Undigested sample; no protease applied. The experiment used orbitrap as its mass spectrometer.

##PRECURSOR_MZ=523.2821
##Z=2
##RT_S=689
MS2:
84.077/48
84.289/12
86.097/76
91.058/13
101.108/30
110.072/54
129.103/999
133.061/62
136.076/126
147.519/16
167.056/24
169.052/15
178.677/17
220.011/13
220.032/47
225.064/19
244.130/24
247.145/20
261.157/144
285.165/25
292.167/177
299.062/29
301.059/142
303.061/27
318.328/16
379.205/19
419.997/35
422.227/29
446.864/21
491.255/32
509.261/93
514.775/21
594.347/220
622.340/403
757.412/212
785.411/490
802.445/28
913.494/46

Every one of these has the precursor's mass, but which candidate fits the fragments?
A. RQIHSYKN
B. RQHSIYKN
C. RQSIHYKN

Candidate B, RQHSIYKN.

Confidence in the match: near certain, 99%
Matched peaks: {"133.06": "y1", "261.16": "y2", "285.17": "b2", "422.23": "b3", "509.26": "b4", "622.34": "b5", "785.41": "b6", "913.49": "b7", "244.13": "y2-NH3", "491.26": "b4-H2O", "594.35": "a5", "757.41": "a6", "514.78": "parent-NH3++", "292.17": "int. YK", "86.10": "L/I immonium", "101.11": "K immonium", "110.07": "H immonium", "136.08": "Y immonium"}